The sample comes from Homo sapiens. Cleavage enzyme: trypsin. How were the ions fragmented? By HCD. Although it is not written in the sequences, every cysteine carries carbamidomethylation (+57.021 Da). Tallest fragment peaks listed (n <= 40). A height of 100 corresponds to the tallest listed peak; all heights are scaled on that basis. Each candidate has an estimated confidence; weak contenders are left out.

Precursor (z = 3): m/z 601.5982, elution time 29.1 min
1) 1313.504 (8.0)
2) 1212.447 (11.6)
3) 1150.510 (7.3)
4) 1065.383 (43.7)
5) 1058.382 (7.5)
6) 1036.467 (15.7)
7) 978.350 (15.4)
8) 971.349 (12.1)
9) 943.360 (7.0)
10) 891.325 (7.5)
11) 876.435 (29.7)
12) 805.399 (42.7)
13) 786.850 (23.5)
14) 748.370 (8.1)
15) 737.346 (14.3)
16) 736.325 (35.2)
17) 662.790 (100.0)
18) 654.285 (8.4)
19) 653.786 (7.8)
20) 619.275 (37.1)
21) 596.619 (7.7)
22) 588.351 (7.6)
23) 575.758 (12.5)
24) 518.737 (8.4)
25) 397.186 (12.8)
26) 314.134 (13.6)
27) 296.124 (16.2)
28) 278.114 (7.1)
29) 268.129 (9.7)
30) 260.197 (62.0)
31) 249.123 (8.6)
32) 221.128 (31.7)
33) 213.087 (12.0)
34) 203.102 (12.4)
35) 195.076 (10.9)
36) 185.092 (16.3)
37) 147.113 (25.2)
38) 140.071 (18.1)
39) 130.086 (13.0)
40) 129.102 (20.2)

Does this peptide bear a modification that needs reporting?
No modification to report.

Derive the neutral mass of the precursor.
Subtract 1.00728 from the m/z and multiply the result by 3: 1801.773 Da.

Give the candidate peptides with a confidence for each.
ETTFSSNCAGCGRDIK
Match probability: 99%
Also possible: none close

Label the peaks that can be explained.
129.102 y1-H2O | 130.086 y1-NH3 | 147.113 y1 | 203.102 a2 | 213.087 b2-H2O | 221.128 int TF-CO | 249.123 int TF | 260.197 y2 | 314.134 b3-H2O | 518.737 y9^2 | 575.758 y10^2 | 588.351 y5 | 619.275 y11^2 | 653.786 y12-H2O^2 | 654.285 y12-H2O^2 M+1 | 662.790 y12^2 | 736.325 y13^2 | 786.850 y14^2 | 805.399 y7 | 876.435 y8 | 1036.467 y9 | 1150.510 y10